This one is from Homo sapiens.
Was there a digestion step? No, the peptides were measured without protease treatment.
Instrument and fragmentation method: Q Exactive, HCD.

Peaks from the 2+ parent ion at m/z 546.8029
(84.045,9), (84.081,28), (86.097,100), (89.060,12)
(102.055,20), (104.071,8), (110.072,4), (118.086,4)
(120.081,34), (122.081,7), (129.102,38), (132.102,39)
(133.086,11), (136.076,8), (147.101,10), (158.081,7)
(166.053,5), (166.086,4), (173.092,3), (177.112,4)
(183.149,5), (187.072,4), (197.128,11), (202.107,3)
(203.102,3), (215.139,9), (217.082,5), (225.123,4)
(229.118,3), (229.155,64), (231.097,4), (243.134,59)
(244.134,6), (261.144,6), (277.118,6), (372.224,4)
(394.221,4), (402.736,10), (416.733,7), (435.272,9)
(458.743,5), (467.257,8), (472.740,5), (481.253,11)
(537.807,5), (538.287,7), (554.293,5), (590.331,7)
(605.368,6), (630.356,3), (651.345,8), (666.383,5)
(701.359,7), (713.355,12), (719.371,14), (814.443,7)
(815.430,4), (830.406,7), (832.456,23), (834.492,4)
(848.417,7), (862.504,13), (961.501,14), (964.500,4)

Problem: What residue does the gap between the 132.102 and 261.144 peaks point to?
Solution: The gap is 129.042, which matches glutamate (E), residue mass 129.043.

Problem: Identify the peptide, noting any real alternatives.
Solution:
1) KDKAFELEL (confidence 99%)

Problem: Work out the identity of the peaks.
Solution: 84.045 [imm(E-H2O)], 84.081 [imm(K-NH3)], 86.097 [imm(L/I)], 102.055 [imm(E)], 120.081 [imm(F)], 132.102 [y1+], 243.134 [y2-H2O+], 261.144 [y2+], 277.118 [internal FE], 372.224 [b3+], 416.733 [b7++], 472.740 [b8-NH3++], 481.253 [b8++], 538.287 [p-NH3++], 590.331 [b5+], 701.359 [b6-H2O+], 719.371 [b6+], 814.443 [b7-H2O+], 815.430 [b7-NH3+], 832.456 [b7+], 961.501 [b8+], 964.500 [y8+]

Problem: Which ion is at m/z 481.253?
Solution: The identity of the m/z 481.253 peak is b8++: the first 8 residues (KDKAFELE), charge 2+.

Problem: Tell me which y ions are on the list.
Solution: y1, y2 and y8.

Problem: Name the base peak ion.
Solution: m/z 86.097 is labelled imm(L/I), which refers to the immonium ion of leucine or isoleucine.

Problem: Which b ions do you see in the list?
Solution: b3, b5, b6, b7 and b8.